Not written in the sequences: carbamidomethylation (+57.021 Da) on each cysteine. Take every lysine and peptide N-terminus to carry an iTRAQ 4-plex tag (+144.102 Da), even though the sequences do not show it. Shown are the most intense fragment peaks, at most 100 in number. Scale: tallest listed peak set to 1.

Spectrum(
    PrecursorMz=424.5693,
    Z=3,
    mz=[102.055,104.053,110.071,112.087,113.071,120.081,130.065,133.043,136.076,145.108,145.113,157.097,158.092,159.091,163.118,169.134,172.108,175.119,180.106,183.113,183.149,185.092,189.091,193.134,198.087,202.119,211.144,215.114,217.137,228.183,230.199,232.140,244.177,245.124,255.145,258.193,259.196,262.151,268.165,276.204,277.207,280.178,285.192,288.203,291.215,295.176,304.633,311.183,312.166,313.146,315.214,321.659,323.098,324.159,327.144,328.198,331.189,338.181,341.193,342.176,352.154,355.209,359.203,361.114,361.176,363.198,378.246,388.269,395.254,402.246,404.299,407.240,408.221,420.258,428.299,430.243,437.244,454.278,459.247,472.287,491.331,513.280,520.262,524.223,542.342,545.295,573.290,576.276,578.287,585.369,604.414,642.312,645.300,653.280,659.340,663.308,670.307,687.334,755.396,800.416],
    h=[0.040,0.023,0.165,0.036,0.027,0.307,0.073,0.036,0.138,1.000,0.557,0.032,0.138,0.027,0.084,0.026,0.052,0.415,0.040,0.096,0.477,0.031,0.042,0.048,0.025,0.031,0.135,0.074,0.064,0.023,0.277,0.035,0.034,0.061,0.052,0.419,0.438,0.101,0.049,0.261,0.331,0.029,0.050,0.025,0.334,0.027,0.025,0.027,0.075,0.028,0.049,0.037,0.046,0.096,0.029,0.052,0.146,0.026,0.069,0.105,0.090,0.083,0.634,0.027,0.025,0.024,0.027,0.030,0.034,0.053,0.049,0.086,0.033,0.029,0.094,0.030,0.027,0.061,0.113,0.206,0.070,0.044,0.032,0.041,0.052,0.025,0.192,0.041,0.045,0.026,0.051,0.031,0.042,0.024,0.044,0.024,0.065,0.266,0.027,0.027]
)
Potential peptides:
* WQNNLLPSR | 99%
Mods: only the fixed ones
Calculated mass: 1270.6904 Da
Error: -3.4 ppm
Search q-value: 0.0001
Neutral mass: 1270.686 Da
Residues the ladder does not order: none
Fragment annotation: 112.087 -> immonium R-NH3, 145.108 -> cleaved tag, 158.092 -> y1-NH3, 159.091 -> immonium W, 175.119 -> y1, 180.106 -> y3^2, 245.124 -> y2-NH3, 262.151 -> y2, 331.189 -> b1, 341.193 -> y3-H2O, 342.176 -> y3-NH3, 359.203 -> y3, 454.278 -> y4-H2O, 459.247 -> b2, 472.287 -> y4, 545.295 -> a3, 573.290 -> b3, 585.369 -> y5, 659.340 -> a4, 670.307 -> b4-NH3, 687.334 -> b4, 800.416 -> b5

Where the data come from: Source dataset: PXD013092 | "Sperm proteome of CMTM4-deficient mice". This sample is of Mus musculus origin. The proteins underwent trypsin digestion. The peptides were measured on Q Exactive.